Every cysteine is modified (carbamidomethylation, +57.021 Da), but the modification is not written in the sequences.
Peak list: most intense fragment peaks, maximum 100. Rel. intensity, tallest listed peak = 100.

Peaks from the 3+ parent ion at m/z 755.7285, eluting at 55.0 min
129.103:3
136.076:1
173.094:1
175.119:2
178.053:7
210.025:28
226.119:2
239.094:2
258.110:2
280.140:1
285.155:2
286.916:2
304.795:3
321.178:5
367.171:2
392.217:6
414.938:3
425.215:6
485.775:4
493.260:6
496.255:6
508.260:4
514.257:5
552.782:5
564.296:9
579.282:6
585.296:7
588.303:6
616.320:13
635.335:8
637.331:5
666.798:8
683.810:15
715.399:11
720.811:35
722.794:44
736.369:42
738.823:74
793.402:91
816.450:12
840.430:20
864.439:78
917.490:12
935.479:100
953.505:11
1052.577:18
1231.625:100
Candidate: VTTRSGITTAADGVAAGTAATASSK [99%]
Formula: C92H161N29O37; Calculated monoisotopic mass: 2264.1608 Da; Explained intensity: 56%; Bonds covered: 12 of 24; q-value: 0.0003; Protein match: 3-beta hydroxysteroid dehydrogenase/isomerase domain-containing protein (CHLRE_12g518650v5, A8J664); Location: 2-26; Residues whose order the peaks leave open: V1-I7, A10-G13, G17-T18, S23-K25
Fragment assignments: 1231.625: b13, 935.479: y11, 793.402: y9, 864.439: y10, 616.320: b13^2+, 816.450: b8, 917.490: b9, 715.399: b7, 564.296: y6, 635.335: y7, 585.296: b6-17, 493.260: y5, 392.217: y4, 321.178: y3, 485.775: b10-18^2+, 129.103: y1-18, 258.110: AAD internal

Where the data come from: organism=Chlamydomonas reinhardtii. Proteins were cut into peptides with trypsin. The experiment used Q Exactive HF as its mass spectrometer.